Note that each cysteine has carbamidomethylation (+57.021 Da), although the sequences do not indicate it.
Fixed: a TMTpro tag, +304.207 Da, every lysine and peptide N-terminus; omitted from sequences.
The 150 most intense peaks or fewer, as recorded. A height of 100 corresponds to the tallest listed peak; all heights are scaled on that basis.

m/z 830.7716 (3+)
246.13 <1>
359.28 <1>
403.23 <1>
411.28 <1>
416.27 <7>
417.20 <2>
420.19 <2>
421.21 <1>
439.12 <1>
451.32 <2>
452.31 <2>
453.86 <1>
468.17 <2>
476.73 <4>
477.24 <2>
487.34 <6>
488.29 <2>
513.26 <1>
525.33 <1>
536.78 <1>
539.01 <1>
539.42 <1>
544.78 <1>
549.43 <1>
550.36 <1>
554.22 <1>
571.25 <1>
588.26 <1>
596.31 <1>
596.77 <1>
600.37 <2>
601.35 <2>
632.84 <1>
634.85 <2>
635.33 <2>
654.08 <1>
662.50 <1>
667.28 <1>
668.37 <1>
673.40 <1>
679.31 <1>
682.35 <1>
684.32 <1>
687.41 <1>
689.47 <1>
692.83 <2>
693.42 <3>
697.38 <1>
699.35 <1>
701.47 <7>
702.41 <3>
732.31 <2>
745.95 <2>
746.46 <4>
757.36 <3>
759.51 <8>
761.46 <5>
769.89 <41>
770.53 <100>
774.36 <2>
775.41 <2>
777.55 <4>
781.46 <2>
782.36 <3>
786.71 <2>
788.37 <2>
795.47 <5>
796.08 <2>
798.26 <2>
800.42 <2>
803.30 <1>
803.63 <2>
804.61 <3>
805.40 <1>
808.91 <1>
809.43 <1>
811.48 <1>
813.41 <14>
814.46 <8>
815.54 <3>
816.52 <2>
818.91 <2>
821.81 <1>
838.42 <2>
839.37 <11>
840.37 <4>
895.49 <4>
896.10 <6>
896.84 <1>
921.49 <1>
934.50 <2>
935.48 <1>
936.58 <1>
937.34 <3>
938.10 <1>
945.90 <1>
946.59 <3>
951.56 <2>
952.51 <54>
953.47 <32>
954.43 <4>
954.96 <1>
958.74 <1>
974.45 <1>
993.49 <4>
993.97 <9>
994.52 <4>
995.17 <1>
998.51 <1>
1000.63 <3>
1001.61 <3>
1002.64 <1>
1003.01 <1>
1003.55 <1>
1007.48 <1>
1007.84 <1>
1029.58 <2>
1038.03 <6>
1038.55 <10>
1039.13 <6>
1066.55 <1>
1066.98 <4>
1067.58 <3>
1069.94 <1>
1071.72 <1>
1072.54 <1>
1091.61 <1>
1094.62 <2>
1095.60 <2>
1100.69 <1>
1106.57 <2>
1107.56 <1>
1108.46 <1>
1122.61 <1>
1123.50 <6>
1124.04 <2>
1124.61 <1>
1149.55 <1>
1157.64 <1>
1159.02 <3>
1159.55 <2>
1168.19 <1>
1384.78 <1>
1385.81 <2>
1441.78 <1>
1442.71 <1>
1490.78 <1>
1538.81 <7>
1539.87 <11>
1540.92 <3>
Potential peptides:
#1 M(+15.99)GSADGLPGPTDAWITLAGLAR (confidence 99%)
Chemical formula: C103[13C]7H177N27[15N]2O34S | Calculated monoisotopic mass: 2489.2909 Da | Mass error: +0.8 ppm | Explained intensity: 36% | Bond coverage: 9 of 21 | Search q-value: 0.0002 | Measured neutral mass: 2489.293 Da
Peak labels: 416.27 [y4], 417.20 [y4 M+1], 487.34 [y5], 488.29 [y5 M+1], 600.37 [y6], 692.83 [y13 2+], 701.47 [y7], 702.41 [y7 M+1], 745.95 [b13 2+], 769.89 [y15 2+], 782.36 [b5], 839.37 [b6], 840.37 [b6 M+1], 895.49 [b15 2+], 934.50 [b7-H2O], 935.48 [b7-H2O M+1], 952.51 [b7], 953.47 [b7 M+1], 993.49 [b17-H2O 2+], 1000.63 [y9], 1038.03 [b18 2+], 1538.81 [y15]

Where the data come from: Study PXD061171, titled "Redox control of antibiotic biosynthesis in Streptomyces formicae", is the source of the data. The sample is from Streptomyces formicae. The sample: material: whole-cell biomass; medium: SFM agar; time: 5 days growth. Proteolysis: trypsin. Mass spectrometer: Orbitrap Eclipse. Fragmentation method: CID. The fragment scans are low resolution (about ±0.5 m/z).